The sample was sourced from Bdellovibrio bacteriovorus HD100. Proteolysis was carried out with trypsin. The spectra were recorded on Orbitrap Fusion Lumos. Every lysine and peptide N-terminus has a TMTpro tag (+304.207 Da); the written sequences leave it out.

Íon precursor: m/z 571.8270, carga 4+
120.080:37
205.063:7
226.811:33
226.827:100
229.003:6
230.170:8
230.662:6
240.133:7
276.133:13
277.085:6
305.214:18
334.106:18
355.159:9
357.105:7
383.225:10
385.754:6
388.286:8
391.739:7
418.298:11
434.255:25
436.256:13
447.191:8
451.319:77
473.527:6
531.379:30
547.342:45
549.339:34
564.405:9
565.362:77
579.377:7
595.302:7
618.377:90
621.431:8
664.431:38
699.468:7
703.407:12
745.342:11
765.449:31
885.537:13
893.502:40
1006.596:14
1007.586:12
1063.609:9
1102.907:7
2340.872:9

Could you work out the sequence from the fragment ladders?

Precursor m/z = 571.8270, charge = 4+, neutral mass = 2283.279 Da.

Take water plus a proton (19.018) as the start and read the y series from the C-terminus:
y1 451.319: +432.301 = K(+304.21)
y2 565.362: +114.043 = N
y3 664.431: +99.069 = V
From the last y ion up to MH+: 1619.86 = an unassigned stretch

b ladder (N-terminus first), start = proton (1.007):
b1 434.255: +433.248 = E with the terminal +304.21
b2 547.342: +113.087 = L/I
b3 618.377: +71.035 = A
b4 765.449: +147.072 = F
b5 893.502: +128.053 = Q
b6 1006.596: +113.094 = L/I
b7 1063.609: +57.013 = G

From b 1063.609, y 664.431 and the neutral mass: 557.25 = an unassigned stretch

Putting the steps together: ELAFQLG<557.25>VNK. This is not a full sequence. Read L as L or I.

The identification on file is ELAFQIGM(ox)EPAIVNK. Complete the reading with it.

M(ox)EPAI accounts for the 557.25 gap (calc. 557.252).
Total: 2283.279 Da calculated, 2283.279 Da from the precursor.

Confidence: firm, 99%
Fragment assignments: 120.080 -> Imm-F | 205.063 -> GM(ox) internal | 276.133 -> FQ internal | 277.085 -> M(ox)E internal | 305.214 -> whole tag | 334.106 -> GM(ox)E internal | 434.255 -> b1 | 447.191 -> IGM(ox)E internal | 451.319 -> y1 | 547.342 -> b2 | 565.362 -> y2 | 618.377 -> b3 | 664.431 -> y3 | 765.449 -> b4 | 893.502 -> b5 | 1006.596 -> b6 | 1063.609 -> b7